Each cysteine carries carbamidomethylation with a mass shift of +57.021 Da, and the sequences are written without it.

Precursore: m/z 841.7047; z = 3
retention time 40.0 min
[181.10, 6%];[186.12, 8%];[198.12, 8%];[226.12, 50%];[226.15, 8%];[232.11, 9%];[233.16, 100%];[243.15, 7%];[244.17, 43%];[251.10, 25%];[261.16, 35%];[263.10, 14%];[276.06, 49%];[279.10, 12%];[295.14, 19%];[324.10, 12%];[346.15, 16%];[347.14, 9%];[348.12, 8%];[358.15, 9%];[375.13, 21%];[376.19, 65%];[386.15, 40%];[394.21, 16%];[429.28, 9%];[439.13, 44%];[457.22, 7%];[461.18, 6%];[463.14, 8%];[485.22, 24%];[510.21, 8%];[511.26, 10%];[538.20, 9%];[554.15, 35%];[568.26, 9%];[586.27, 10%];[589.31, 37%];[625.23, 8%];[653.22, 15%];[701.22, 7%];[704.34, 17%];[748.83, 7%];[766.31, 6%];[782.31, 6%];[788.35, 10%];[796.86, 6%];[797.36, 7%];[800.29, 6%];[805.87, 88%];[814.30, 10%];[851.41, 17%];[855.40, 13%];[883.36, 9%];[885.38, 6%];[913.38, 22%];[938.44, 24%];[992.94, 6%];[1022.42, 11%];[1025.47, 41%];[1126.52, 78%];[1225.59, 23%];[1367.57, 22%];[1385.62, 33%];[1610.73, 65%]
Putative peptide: LFDYCDVPQCVTSSFDCGKPK
Chance of being right: 99%
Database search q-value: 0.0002
Order not fixed by the main ion series: L1-F2, C5-D6, P8-Q9, G18-K19, P20-K21
Identified fragments:
| m/z | ion |
|---|---|
| 186.12 | int GK |
| 198.12 | int PQ-CO |
| 226.12 | int PQ |
| 233.16 | a2 |
| 244.17 | y2 |
| 251.10 | int DY-CO |
| 261.16 | b2 |
| 263.10 | int FD |
| 276.06 | int CD |
| 279.10 | int DY |
| 324.10 | int YC |
| 346.15 | int CGK |
| 375.13 | int CDV |
| 376.19 | b3 |
| 386.15 | int PQC |
| 429.28 | y4 |
| 439.13 | int DYC |
| 485.22 | int VPQC |
| 554.15 | int DYCD |
| 589.31 | y5 |
| 704.34 | y6 |
| 748.83 | y13-NH3++ |
| 796.86 | y14-H2O++ |
| 797.36 | y14-NH3++ |
| 805.87 | y14++ |
| 814.30 | b6 |
| 851.41 | y7 |
| 855.40 | y15++ |
| 885.38 | a7 |
| 913.38 | b7 |
| 938.44 | y8 |
| 992.94 | y17++ |
| 1025.47 | y9 |
| 1126.52 | y10 |
| 1225.59 | y11 |
| 1385.62 | y12 |
| 1610.73 | y14 |

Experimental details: The sample derives from Sus scrofa domesticus. The sample: material: decellularized heart extracellular matrix hydrogel. Digestion was done with trypsin. Instrument: Q Exactive HF; fragmentation: HCD.